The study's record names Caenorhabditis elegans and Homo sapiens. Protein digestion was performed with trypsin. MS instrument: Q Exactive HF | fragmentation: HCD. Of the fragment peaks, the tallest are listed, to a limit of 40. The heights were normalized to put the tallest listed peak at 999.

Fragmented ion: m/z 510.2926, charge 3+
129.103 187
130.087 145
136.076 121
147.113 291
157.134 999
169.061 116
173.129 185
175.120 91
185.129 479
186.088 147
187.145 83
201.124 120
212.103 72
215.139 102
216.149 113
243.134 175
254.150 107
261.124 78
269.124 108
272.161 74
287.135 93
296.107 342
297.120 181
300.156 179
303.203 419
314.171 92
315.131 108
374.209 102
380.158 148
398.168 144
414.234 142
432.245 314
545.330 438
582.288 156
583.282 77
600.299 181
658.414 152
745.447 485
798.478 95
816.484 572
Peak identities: 147.113 -> y1; 303.203 -> y3; 432.245 -> y4; 545.330 -> y5; 658.414 -> y6; 745.447 -> y7; 816.484 -> y8; 185.129 -> b2; 314.171 -> b3; 600.299 -> b6; 129.103 -> y1-H2O; 130.087 -> y1-NH3; 414.234 -> y4-H2O; 798.478 -> y8-H2O; 582.288 -> b6-H2O; 157.134 -> a2; 173.129 -> int(SL-CO); 186.088 -> int(GQ); 187.145 -> int(TL-CO); 201.124 -> int(SL); 215.139 -> int(TL); 243.134 -> int(LE); 254.150 -> int(LAS-H2O); 269.124 -> int(GQT-H2O); 272.161 -> int(LAS); 287.135 -> int(GQT); 297.120 -> int(EGQ-H2O); 300.156 -> int(LEG); 315.131 -> int(EGQ)
Likeliest peptide: ALEGQTLASLLEGVK - 99%
Molecular formula: C67H117N17O23
Calculated monoisotopic mass: 1527.8508 Da
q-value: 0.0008
Source protein: ATP synthase-coupling factor 6, mitochondrial (atp-4, O16517)
Residues: 89-103
Observed mass: 1527.856 Da